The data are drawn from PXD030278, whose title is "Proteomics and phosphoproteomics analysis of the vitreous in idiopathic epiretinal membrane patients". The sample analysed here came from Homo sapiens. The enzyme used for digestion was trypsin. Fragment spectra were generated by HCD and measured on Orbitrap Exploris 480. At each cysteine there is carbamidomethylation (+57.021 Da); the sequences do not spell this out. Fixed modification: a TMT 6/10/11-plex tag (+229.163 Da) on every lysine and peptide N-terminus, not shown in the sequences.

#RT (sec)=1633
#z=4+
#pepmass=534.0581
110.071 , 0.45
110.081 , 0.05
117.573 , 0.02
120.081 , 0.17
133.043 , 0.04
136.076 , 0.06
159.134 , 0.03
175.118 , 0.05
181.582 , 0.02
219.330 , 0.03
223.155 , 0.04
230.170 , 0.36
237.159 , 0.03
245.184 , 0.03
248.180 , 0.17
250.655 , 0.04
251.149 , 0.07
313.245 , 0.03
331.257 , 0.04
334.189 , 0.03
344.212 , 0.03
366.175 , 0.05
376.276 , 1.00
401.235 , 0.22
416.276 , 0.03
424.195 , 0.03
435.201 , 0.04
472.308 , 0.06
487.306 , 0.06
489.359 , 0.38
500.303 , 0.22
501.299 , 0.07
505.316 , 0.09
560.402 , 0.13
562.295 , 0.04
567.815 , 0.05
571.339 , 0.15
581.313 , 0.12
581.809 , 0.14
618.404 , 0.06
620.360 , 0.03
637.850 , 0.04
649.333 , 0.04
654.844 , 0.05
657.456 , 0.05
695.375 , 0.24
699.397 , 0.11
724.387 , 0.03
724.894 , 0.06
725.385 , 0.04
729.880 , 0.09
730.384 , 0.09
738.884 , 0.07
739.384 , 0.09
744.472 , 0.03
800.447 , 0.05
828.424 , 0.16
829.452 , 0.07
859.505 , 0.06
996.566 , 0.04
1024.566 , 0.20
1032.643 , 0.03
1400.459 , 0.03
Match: NGVAQEPVHLDSPAIK
Probability correct: 99%
Close rivals: none in contention
Modifications: only the fixed ones
Molecular formula: C89[13C]8H159N23[15N]2O28
Error: +1.8 ppm
Cleavages seen: 13 of 15
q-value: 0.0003
Source protein: Alpha-1B-glycoprotein (A1BG, P04217)
Position in protein: 63-78
Protein's organism: Homo sapiens
Precursor neutral mass: 2132.203 Da
Ions assigned:
110.07  H immonium
223.16  internal HL-CO
230.17  intact tag
245.18  y2++
251.15  internal HL
334.19  internal PVH
344.21  b1+
366.18  internal HLD
376.28  y1+
401.24  b2+
472.31  a3+
489.36  y2+
500.30  b3+
560.40  y3+
562.30  internal PVHLD
571.34  b4+
581.31  b9++
581.81  b9++ M+1
637.85  b10++
649.33  internal PVHLDS
657.46  y4+
695.38  b11++
699.40  b5+
729.88  b12-H2O++
730.38  b12-NH3++
738.88  b12++
739.38  b12++ M+1
744.47  y5+
859.51  y6+
996.57  a8+
1024.57  b8+